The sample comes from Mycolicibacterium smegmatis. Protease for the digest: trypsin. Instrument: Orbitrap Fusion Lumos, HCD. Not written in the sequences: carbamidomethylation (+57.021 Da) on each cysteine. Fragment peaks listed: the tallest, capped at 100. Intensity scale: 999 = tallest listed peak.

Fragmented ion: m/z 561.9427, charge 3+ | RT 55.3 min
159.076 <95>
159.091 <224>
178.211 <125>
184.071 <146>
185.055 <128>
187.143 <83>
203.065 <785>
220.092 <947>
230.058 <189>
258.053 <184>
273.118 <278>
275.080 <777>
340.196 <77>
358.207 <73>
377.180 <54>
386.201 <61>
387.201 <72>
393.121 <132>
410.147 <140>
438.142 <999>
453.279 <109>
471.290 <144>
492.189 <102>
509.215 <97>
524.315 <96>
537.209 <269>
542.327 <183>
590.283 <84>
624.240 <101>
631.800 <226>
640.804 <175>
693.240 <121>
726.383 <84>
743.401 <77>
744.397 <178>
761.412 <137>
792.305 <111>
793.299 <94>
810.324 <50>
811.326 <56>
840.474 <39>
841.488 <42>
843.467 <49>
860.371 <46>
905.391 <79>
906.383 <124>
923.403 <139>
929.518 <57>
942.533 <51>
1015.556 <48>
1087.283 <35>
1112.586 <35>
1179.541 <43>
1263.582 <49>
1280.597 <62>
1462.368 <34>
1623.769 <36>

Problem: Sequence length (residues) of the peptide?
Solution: The peptide is 14 residues long.

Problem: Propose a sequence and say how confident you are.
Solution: CNYVSWIKQTIASN [near certain, 99%]

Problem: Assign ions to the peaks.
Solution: AS internal = 159.076, imm W = 159.091, y(2)-NH3 = 203.065, y(2) = 220.092, b(2)-NH3 = 258.053, y(3)-H2O = 273.118, b(2) = 275.080, KQT-H2O internal = 340.196, KQT internal = 358.207, NYV internal = 377.180, y(4)-H2O = 386.201, SWI internal = 387.201, a(3) = 410.147, b(3) = 438.142, IKQT internal = 471.290, a(4) = 509.215, b(4) = 537.209, b(9)^2+ = 590.283, b(5) = 624.240, b(10)-H2O^2+ = 631.800, b(10)^2+ = 640.804, y(7)-H2O = 743.401, y(7) = 761.412, b(6)-H2O = 792.305, b(6)-NH3 = 793.299, b(6) = 810.324, b(7)-H2O = 905.391, b(7)-NH3 = 906.383, b(7) = 923.403, b(10)-NH3 = 1263.582, b(10) = 1280.597